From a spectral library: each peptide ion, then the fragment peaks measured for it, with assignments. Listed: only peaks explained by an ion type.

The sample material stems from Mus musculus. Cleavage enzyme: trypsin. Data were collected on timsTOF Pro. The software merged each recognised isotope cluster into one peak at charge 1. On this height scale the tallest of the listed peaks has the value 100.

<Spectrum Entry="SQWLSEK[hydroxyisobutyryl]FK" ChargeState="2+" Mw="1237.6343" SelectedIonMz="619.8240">
<mz>216.097 294.180 385.148 402.176 487.263 498.235 508.311 515.258 584.281 637.354 706.375 724.385 819.457 837.469 945.462 1005.536 1006.525 1023.549 1133.596 1134.583 1151.607</mz>
<rel>4 2 2 15 2 1 6 9 2 12 3 62 2 58 2 2 5 100 6 3 3</rel>
<ann>"b2" "y2" "b3-NH3" "b3" "a4" "b4-NH3" "y3" "b4" "b5-H2O" "y4" "y5-H2O" "y5" "y6-H2O" "y6" "b7" "y7-H2O" "y7-NH3" "y7" "y8-H2O" "y8-NH3" "y8"</ann>
</Spectrum>
Certainty: 90%

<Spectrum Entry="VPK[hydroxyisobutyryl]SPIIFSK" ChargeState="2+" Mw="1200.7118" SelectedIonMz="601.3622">
<mz>381.215 498.288 704.434 722.444 791.465 1005.598 1102.649 1201.720</mz>
<rel>2 1 2 2 3 6 27 100</rel>
<ann>"y3" "b4" "y6" "int PK[hydroxyisobutyryl]SPII" "y7" "y8" "y9" "prec"</ann>
</Spectrum>
Certainty: 90%

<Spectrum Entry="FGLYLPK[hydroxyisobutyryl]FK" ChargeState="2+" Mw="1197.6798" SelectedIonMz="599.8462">
<mz>277.151 290.187 294.179 312.191 318.183 390.240 453.250 481.245 508.317 526.315 594.330 605.366 718.450 881.514 994.603 1051.619 1198.689</mz>
<rel>1 1 1 6 16 1 11 10 8 1 12 100 69 91 10 14 37</rel>
<ann>"y2-NH3" "a3" "y2" "int PK[hydroxyisobutyryl]" "b3" "int LYL" "a4" "b4" "y3" "y8^2" "b5" "y4" "y5" "y6" "y7" "y8" "prec"</ann>
</Spectrum>
Certainty: 90%

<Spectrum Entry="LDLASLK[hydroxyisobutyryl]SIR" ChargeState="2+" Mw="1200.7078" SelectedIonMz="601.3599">
<mz>229.117 288.203 342.202 375.233 385.241 395.229 413.236 472.279 482.262 487.302 500.271 535.815 585.360 589.363 595.345 613.356 771.472 789.482 809.474 827.490 860.519 973.601 1088.627 1201.713</mz>
<rel>2 2 13 10 2 4 7 2 4 4 5 2 2 32 5 2 3 100 4 2 68 26 14 56</rel>
<ann>"b2" "y2" "b3" "y3" "a4" "b4-H2O" "b4" "a5" "b5-H2O" "y8^2" "b5" "y9-H2O^2" "a6" "y4" "b6-H2O" "b6" "y6-H2O" "y6" "b7-H2O" "b7" "y7" "y8" "y9" "prec"</ann>
</Spectrum>
Certainty: 90%